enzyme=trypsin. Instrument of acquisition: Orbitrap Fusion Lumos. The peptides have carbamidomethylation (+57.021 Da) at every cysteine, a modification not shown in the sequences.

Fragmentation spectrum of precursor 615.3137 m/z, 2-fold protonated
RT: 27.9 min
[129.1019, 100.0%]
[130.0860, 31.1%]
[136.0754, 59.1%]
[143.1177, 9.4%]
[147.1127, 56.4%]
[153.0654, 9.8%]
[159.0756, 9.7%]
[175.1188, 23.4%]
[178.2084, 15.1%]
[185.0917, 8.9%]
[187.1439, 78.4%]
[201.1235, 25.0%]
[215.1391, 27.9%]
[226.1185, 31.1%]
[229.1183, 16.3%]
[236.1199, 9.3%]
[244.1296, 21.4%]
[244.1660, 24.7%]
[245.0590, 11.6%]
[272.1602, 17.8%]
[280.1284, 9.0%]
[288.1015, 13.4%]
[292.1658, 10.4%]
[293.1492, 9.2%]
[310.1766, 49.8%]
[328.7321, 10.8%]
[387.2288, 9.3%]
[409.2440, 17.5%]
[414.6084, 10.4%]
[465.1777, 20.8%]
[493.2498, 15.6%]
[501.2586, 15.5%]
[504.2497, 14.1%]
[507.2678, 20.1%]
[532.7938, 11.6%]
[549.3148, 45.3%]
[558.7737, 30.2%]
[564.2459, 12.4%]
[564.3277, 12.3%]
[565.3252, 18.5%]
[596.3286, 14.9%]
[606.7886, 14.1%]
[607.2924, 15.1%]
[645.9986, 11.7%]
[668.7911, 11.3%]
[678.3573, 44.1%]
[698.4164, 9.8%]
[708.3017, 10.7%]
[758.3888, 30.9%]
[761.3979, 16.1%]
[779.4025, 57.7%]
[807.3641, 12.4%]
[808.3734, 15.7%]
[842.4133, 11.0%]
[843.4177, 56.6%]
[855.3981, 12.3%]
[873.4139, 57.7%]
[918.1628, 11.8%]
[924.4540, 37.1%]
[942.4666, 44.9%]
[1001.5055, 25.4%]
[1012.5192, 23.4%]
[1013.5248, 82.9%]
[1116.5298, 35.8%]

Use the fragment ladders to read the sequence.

The uncharged mass of the precursor at m/z 615.3137 (2+) is 1228.613 Da.

Start at 19.018 (water plus a proton) and follow the y series from the C-terminus:
y1 147.1127: +128.0949 = K
y2 310.1766: +163.0639 = Y
y3 409.2440: +99.0674 = V
y5 758.3888: +349.1448 = a gap (could be W + Y, in either order)
y6 873.4139: +115.0251 = D
y7 1001.5055: +128.0916 = K
y8 1116.5298: +115.0243 = D
Taking the last y ion from MH+ leaves 113.09 = L/I

Sequence with mass gaps: LDKD<349.1448>VYK. Leu and Ile weigh the same, so both are written L.

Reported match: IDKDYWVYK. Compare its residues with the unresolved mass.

Gap 349.1448 -> YW (349.143)
Whole peptide: calculated 1228.613 Da, measured 1228.613.

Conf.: secure, 99%
Labelled peaks:
ion	m/z
y1	147.1127
y2	310.1766
y3	409.2440
y5	758.3888
y6	873.4139
y7	1001.5055
y7^2	501.2586
y8	1116.5298
y8^2	558.7737
b2	229.1183
y1-H2O	129.1019
y1-NH3	130.0860
y2-H2O	292.1658
y2-NH3	293.1492
y6-H2O	855.3981
a2	201.1235
internal-DYW	465.1777
internal-DYWV	564.2459
Imm-Y	136.0754
Probable second peptide in the scan: TLGIYDNKFR/2 at m/z 613.83, with y1 175.1188, b2 215.1391, b3 272.1602, y4 564.3277, y6 842.4133, y8 1012.5192